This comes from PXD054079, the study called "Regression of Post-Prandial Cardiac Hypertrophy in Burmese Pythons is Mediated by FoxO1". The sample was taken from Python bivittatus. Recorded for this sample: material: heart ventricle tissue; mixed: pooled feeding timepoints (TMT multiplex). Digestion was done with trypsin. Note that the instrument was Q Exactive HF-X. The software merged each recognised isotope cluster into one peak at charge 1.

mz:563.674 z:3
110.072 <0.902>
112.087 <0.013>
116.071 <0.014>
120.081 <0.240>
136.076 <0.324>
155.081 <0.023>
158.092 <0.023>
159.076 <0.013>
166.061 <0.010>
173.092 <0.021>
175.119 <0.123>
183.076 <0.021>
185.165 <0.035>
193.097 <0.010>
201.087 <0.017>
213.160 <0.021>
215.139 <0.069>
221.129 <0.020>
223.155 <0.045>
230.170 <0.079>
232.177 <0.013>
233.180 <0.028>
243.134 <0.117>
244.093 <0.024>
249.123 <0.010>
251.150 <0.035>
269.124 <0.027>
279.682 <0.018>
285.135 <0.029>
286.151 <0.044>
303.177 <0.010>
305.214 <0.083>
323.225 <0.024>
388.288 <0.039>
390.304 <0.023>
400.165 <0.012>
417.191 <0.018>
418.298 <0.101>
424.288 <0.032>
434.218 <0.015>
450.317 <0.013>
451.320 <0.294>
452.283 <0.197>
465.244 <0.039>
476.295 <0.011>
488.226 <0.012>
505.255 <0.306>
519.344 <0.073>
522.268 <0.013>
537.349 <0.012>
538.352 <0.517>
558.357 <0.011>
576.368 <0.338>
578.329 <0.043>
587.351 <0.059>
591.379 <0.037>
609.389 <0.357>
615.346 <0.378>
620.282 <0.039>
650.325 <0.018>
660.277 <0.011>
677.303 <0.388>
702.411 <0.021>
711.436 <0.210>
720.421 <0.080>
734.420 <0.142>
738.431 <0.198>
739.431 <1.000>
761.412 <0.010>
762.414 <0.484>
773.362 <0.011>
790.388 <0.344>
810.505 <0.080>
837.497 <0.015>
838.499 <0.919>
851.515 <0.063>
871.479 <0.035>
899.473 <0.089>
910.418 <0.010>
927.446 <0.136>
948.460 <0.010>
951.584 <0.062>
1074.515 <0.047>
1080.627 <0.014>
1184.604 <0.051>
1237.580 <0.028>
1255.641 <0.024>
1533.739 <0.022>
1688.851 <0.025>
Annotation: 451.320 y1 +K[TMTpro], 538.352 y2 +S, 609.389 y3 +A, 738.431 y4 +E, 851.515 y5 +I, 418.298 b1 +[TMTpro]-L, 519.344 b2 +T, 576.368 b3 +G, 739.431 b4 +Y, 838.499 b5 +V, 951.584 b6 +I, 1080.627 b7 +E, 591.379 y3-H2O, 720.421 y4-H2O, 558.357 b3-H2O, 390.304 a1, 711.436 a4, 810.505 a5, 159.076 TG internal, 173.092 EA-CO internal, 183.076 EA-H2O internal, 185.165 VI-CO internal, 201.087 EA internal, 213.160 VI internal, 215.139 IE-CO internal, 243.134 IE internal, 136.076 immonium Y, 305.214 intact tag
Likeliest peptide: [TMTpro]-LTGYVIEASK[TMTpro], 99%
Mods: a TMTpro tag on the N-terminus and a TMTpro tag on K10
Elemental formula: C65[13C]14H131N13[15N]4O22
Backbone bonds with an ion: 9 of 9
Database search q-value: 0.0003
Observed mass: 1688.000 Da
Order taken from the database: none